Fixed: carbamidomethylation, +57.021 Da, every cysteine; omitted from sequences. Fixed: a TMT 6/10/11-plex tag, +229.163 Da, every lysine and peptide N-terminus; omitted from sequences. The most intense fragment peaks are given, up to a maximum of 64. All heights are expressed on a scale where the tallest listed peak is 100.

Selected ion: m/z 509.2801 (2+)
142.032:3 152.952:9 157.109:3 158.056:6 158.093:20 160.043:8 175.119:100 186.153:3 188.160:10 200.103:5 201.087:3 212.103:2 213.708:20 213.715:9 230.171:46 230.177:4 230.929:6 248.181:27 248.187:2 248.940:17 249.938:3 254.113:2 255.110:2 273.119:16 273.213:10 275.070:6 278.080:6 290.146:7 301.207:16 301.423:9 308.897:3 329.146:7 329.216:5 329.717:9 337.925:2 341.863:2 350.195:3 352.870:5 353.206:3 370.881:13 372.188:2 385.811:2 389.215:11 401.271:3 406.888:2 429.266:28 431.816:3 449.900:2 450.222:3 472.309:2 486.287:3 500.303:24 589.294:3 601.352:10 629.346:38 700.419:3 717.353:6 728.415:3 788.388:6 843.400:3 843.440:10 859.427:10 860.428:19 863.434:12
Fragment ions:
ion	m/z
y1 +R	175.119
y2 +D	290.146
y3 +V	389.215
y5 +AE	589.294
y6 +Q	717.353
b1 +A	301.207
b2 +Q	429.266
b3 +A	500.303
b4 +E	629.346
b5 +V	728.415
b6 +D	843.440
y1-H2O	157.109
y1-NH3	158.093
y2-NH3	273.119
y3-NH3	372.188
a1	273.213
a2	401.271
a3	472.309
a4	601.352
a5	700.419
int QA	200.103
int AE	201.087
int QAE	329.146
whole tag	230.171
Peptide call: AQAEVDR
P(correct): 98%
Other possibilities: nothing close
Chemical formula: C39[13C]4H73N12[15N]O15 | Mass error: +0.3 ppm | Bond coverage: 6 of 6 | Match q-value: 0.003 | Organism: Mus musculus | Measured neutral mass: 1016.546 Da | Residues the ladder does not order: none

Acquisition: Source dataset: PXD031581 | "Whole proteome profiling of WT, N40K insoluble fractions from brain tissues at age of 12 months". Sample species: Mus musculus. Sample details: run type: fraction series; material: hippocampus; time: 12 months of age; extract: RIPA-insoluble fraction (8 M urea, 2% SDS); tmt mix: wild type and N40K transgenic; fraction: 15. Proteins were subjected to digestion with trypsin. Mass spectrometer: Q Exactive HF. Fragmentation method: HCD.